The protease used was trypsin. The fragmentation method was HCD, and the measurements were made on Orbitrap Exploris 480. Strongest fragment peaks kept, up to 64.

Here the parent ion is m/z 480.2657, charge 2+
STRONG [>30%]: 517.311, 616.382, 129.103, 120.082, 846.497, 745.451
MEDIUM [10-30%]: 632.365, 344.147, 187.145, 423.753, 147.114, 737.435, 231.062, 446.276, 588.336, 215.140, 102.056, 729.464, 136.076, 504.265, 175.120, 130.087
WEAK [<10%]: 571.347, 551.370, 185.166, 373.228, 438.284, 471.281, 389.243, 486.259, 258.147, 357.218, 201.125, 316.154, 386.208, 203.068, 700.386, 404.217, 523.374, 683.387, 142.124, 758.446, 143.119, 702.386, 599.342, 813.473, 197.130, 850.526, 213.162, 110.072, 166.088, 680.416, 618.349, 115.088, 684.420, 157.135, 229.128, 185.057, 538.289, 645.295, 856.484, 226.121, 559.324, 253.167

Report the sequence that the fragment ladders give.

Precursor m/z 480.2657 at 2+ works out to 958.517 Da neutral mass.

y ions read from the C-terminal end; the starting point is water plus a proton (19.018):
y1 175.120: +156.102 = R
y ion 446.276: +271.156 = a gap, left open
y ion 517.311: +71.035 = A
y ion 616.382: +99.071 = V
y ion 729.464: +113.082 = L/I
MH+ minus the last y ion: 230.06 = maybe D + D

b-ion ladder, read starting at the N-terminus, from a single proton (1.007):
b2 231.062: +230.055 = maybe D + D
b3 344.147: +113.085 = L/I

From these steps alone: [230.055]LVA[271.156]R. Mass does not tell L from I, so L stands for either.

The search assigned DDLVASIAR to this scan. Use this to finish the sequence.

Gap 230.055 -> DD (230.054)
Gap 271.156 -> SIA (271.153)
Whole peptide: calculated 958.508 Da, measured 958.517.

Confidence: 99%
Labelled peaks:
ion	m/z
y1+	175.12
a2+	203.07
y2-NH3+	229.13
b2+	231.06
int. VAS	258.15
a3+	316.15
b3+	344.15
y4+	446.28
y5+	517.31
y6+	616.38
y7+	729.46
Likely interfering peptide: LRPALEGLAIEQK (3+), giving y1+ 147.11, y3+ 404.22, b4+ 438.28, b5+ 551.37, y5+ 588.34, b6+ 680.42, b7+ 737.44, y7+ 758.45